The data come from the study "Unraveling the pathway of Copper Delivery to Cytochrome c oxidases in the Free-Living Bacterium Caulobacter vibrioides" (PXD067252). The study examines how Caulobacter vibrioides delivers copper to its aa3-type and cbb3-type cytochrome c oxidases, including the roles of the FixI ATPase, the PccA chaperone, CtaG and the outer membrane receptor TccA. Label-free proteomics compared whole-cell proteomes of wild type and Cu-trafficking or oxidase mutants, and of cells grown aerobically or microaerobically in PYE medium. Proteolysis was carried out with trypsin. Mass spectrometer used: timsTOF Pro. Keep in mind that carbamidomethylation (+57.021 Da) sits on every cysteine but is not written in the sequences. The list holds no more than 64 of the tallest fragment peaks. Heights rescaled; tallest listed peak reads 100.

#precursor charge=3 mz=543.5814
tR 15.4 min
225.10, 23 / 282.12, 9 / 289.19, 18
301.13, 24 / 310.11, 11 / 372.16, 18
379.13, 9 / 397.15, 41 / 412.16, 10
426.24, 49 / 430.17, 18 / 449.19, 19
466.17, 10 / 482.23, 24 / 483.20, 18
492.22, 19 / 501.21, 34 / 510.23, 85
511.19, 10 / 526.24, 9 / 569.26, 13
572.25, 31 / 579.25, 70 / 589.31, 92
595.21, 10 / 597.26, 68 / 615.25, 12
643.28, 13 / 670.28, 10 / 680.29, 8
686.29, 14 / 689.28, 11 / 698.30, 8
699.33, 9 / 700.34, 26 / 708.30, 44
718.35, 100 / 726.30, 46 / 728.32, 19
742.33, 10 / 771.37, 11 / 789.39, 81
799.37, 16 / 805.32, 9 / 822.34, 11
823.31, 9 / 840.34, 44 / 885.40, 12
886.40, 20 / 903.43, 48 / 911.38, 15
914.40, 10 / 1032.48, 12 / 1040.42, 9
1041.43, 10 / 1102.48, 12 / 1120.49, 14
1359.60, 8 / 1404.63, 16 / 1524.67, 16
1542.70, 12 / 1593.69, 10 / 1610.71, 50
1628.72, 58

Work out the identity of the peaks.
718.35  y6
589.31  y5
510.23  b5
789.39  y7
579.25  b6-H2O
597.26  b6
1628.72  p
426.24  y4
903.43  y8
726.30  b7
708.30  b7-H2O
840.34  b8
397.15  b4
501.21  AEYH internal
700.34  y6-H2O
482.23  a5
301.13  YH internal
225.10  b2
886.40  y8-NH3
492.22  b5-H2O
430.17  EYH internal
372.16  YHA internal
289.19  y3
1524.67  y14-NH3
1404.63  y13
911.38  b9
569.26  a6
1032.48  y9
1102.48  y10-NH3
771.37  y7-H2O
822.34  b8-H2O
412.16  b8-NH3^2
1041.43  b10+i
379.13  b4-H2O
823.31  b8-NH3
282.12  b3
1040.42  b10

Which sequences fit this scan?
{"SHGDLSENAEYHAAK": "98%"}

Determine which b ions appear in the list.
b2, b3, b4, b5, b6, b7, b8, b9 and b10.

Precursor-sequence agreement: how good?
m/z calculated: 543.5815. Resulting error: -0.2 ppm.